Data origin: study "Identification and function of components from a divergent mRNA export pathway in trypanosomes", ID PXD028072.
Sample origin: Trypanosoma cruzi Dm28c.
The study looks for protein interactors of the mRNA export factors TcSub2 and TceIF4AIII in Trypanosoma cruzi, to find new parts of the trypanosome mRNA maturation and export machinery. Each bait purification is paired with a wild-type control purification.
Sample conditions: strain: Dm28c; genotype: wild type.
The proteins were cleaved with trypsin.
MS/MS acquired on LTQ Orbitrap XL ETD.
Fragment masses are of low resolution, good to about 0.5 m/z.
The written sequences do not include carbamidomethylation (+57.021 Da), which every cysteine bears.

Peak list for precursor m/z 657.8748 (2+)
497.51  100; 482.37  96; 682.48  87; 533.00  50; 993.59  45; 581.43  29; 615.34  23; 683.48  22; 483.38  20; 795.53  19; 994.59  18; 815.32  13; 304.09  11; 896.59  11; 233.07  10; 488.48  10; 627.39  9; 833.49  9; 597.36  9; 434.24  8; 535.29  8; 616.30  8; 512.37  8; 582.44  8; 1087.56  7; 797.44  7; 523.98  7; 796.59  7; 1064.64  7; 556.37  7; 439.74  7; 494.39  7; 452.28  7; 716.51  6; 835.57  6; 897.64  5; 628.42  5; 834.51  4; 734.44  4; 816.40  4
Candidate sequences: {"YSAPTITVPLPR": 0.99}
Modifications: none
Theoretical neutral mass: 1313.7343 Da
Mass error: +0.5 ppm
Intensity explained: 85%
Bonds covered: 7 of 11
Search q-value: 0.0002
Residues the ladder does not order: Y1-S2, P9-R12
Assignments: y9^2 at 497.51, y4 at 482.37, y6 at 682.48, y10^2 at 533.00, y9 at 993.59, y5 at 581.43, b6-18 at 615.34, y6 13C at 683.48, y4 13C at 483.38, y7 at 795.53, y9 13C at 994.59, b3-18 at 304.09, y8 at 896.59, b2-18 at 233.07, y9-18^2 at 488.48, b8 at 833.49, b6-18 13C at 616.30, y5 13C at 582.44, y10-18^2 at 523.98, y7 13C at 796.59, y10 at 1064.64, b7-18 at 716.51, y8 13C at 897.64, b8 13C at 834.51, b7 at 734.44